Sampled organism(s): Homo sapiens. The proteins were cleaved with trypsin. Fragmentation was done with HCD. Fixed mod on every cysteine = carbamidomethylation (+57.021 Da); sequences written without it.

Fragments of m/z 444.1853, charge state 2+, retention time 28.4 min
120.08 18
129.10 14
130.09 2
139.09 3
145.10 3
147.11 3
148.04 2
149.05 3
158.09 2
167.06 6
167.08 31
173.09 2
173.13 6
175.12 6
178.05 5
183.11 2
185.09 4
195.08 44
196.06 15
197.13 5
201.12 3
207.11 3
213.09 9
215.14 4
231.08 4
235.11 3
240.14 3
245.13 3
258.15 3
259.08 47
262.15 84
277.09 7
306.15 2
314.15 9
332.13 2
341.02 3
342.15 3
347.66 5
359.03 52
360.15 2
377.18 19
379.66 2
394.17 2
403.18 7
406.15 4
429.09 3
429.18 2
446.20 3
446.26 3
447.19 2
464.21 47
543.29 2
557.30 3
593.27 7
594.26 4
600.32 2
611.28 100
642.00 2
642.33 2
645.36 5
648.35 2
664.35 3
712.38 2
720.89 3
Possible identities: {"EM[Oxidation]FSDSR": "almost certain"}
Modified residues: oxidation on M2 | Theoretical neutral mass: 886.3491 Da | From protein: Transcription initiation factor TFIID subunit 7-like (TAF7L, Q5H9L4) | Protein's organism: Homo sapiens | Observed mass: 886.356 Da
Labelled peaks: 611.28 is y5 | 262.15 is y2 | 259.08 is b2-H2O | 464.21 is y4 | 377.18 is y3 | 120.08 is immonium F | 213.09 is b2-CH4SO | 593.27 is y5-H2O | 277.09 is b2 | 175.12 is y1 | 347.66 is y6-CH4SO²⁺ | 594.26 is y5-NH3 | 406.15 is b3-H2O | 446.20 is y4-H2O | 207.11 is internal FS-CO | 245.13 is y2-NH3 | 235.11 is internal FS | 306.15 is y5²⁺ | 360.15 is y3-NH3 | 158.09 is y1-NH3 | 379.66 is y6²⁺ | 447.19 is y4-NH3